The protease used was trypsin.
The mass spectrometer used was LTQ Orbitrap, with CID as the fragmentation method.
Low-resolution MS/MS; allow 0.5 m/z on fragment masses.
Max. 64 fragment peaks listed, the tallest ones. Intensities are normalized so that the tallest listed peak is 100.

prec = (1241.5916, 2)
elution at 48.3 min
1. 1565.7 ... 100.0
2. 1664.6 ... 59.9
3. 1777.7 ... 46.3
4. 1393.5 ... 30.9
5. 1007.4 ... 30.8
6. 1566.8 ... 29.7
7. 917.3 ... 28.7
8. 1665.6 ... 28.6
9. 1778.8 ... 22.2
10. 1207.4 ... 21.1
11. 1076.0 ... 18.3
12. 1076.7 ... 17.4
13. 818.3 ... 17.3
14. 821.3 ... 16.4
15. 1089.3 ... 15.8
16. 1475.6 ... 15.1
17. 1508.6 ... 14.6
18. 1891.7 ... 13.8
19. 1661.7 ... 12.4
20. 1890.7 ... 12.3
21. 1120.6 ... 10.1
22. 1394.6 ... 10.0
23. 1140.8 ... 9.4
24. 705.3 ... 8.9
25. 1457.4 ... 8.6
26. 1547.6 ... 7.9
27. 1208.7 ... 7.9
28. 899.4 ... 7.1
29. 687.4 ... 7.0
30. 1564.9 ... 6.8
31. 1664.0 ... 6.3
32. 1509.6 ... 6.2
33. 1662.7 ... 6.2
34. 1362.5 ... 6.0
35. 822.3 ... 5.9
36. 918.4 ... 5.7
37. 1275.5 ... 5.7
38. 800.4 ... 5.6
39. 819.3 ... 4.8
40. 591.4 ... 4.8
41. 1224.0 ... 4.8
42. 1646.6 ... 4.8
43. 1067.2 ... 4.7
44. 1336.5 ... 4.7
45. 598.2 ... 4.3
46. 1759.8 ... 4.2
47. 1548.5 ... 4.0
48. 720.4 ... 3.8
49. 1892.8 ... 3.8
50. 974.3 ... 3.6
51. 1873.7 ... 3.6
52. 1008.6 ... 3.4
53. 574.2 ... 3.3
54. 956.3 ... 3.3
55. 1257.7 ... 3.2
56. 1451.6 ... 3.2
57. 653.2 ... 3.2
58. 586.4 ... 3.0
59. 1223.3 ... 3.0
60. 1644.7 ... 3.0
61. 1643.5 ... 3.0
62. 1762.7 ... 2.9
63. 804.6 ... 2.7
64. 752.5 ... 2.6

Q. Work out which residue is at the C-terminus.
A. K, that is, lysine.

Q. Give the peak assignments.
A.
mz,ion
720.4,y6
821.3,y7
1007.4,y8
1120.6,y9
1207.4,y10
1336.5,y11
1393.5,y12
1508.6,y13
1565.7,y14
1664.6,y15
1777.7,y16
1890.7,y17
1076.0,y19++
1140.8,y20++
705.3,b6
818.3,b7
917.3,b8
974.3,b9
1089.3,b10
1275.5,b12
1362.5,b13
1475.6,b14
1661.7,b15
1762.7,b16
1547.6,y14-H2O
1646.6,y15-H2O
1759.8,y16-H2O
800.4,b7-H2O
899.4,b8-H2O
956.3,b9-H2O
1457.4,b14-H2O
819.3,b7 13C
822.3,y7 13C
918.4,b8 13C
1008.6,y8 13C
1394.6,y12 13C
1509.6,y13 13C
1566.8,y14 13C
1662.7,b15 13C
1665.6,y15 13C
1778.8,y16 13C

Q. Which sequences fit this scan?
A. SDEPYIIVGDGESLWTEEISDK 90%

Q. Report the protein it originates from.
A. Peptidase C39-like domain-containing protein (CLNEO_23440, A0A136WCX2, Anaerotignum neopropionicum), residues 131 to 152.